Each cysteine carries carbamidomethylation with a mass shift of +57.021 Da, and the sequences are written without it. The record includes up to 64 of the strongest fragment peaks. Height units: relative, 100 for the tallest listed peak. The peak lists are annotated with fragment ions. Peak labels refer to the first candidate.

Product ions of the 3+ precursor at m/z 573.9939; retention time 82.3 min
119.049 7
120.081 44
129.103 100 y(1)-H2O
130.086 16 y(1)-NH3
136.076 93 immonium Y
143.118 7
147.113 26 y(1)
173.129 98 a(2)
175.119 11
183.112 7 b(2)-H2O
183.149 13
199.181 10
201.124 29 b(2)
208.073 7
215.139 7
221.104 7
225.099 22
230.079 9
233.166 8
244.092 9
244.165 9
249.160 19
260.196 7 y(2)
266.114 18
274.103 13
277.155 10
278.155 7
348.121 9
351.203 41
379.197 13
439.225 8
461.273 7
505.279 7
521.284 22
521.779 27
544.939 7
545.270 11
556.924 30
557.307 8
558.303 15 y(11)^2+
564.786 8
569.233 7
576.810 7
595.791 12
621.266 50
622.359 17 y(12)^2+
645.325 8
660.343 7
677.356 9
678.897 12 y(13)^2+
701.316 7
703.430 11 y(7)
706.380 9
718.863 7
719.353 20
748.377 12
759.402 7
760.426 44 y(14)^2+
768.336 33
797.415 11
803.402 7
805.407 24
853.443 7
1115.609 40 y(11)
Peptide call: SLYLKPNNSSATALLK, high
Modifications: none; Cleavages seen: 7 of 15; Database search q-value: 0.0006; Protein match: Anaphase-promoting complex subunit CDC16 (CDC16, P09798); Location: 734-749; Organism: Saccharomyces cerevisiae; Precursor neutral mass: 1718.960 Da; Order not shown by the fragments: S1-L2, P6-S9, S10-L14

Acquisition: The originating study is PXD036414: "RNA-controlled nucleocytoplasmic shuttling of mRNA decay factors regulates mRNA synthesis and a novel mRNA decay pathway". Sample species: Saccharomyces cerevisiae. FLAG-tagged Xrn1 interactome affinity purified from yeast, separated by SDS-PAGE, in-gel trypsin digestion, LC-MS/MS on Q Exactive. The sample: treatment: anti-FLAG pull-down (bait Xrn1-FLAG); extract: SDS-PAGE in-gel tryptic digest. The sample was digested using trypsin. Fragmentation by HCD; spectra measured on Q Exactive.